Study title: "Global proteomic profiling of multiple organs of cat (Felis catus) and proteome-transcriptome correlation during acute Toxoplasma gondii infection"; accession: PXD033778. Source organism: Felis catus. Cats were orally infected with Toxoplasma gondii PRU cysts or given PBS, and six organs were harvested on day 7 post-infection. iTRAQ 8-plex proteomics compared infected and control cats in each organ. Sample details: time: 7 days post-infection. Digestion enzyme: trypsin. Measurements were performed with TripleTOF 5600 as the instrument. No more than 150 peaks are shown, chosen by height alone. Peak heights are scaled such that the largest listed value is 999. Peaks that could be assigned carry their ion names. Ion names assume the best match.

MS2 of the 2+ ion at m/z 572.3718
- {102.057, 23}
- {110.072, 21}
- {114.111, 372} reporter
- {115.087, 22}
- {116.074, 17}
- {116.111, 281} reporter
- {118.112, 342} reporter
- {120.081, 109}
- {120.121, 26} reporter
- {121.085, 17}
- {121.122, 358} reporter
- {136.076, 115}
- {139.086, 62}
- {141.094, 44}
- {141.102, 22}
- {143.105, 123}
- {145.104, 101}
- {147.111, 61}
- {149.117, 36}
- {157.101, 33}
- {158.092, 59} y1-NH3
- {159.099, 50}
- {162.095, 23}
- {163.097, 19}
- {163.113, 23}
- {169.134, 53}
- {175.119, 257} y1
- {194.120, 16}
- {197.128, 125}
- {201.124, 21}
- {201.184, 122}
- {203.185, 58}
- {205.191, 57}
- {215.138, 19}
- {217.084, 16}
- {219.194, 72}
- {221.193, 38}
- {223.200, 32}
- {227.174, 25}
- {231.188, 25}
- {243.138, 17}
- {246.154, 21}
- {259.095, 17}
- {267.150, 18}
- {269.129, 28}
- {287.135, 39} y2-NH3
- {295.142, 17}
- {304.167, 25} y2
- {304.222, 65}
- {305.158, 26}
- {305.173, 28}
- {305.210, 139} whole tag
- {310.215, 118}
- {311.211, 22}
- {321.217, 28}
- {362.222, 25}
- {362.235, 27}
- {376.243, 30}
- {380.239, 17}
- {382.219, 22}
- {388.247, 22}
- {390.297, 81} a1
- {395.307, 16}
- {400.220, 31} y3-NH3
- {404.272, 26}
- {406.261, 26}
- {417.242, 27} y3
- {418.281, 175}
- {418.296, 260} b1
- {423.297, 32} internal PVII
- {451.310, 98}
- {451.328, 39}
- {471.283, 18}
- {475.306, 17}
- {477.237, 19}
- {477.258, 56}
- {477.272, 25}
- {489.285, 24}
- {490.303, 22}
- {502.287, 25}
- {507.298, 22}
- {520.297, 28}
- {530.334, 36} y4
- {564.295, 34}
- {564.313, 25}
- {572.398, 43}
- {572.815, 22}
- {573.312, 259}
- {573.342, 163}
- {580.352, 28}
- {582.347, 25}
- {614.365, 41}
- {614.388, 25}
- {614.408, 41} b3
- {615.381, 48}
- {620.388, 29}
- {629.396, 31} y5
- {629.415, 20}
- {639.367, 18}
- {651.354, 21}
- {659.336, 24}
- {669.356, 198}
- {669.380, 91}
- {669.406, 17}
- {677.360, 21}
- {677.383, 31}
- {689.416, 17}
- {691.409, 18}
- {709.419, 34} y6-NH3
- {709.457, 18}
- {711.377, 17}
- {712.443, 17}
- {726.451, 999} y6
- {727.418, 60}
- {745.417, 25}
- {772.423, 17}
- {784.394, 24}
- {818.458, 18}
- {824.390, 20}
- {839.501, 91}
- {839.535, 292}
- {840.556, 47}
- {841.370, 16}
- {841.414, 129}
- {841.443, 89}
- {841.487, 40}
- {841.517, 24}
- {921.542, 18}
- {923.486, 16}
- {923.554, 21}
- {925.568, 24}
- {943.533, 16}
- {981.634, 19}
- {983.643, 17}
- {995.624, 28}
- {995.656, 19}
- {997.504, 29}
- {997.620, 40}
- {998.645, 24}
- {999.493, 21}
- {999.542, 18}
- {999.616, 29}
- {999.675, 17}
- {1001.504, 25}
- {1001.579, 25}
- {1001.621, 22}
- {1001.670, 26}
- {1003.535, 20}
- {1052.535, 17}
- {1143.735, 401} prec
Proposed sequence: (+304.21)-IPVIIER
P(correct): 99%
Other candidates: none in contention
PTMs: an iTRAQ 8-plex tag on the N-terminus | Calculated mass: 1142.7330 Da | Mass error: -3.5 ppm | Cleavages seen: 6 of 6 | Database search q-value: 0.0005 | Source protein: Microtubule associated protein 1 light chain 3 alpha (MAP1LC3A, A0ABI7YY01) | Position in protein: 92-98 | Protein's organism: Felis catus | Stretches of unproven order: none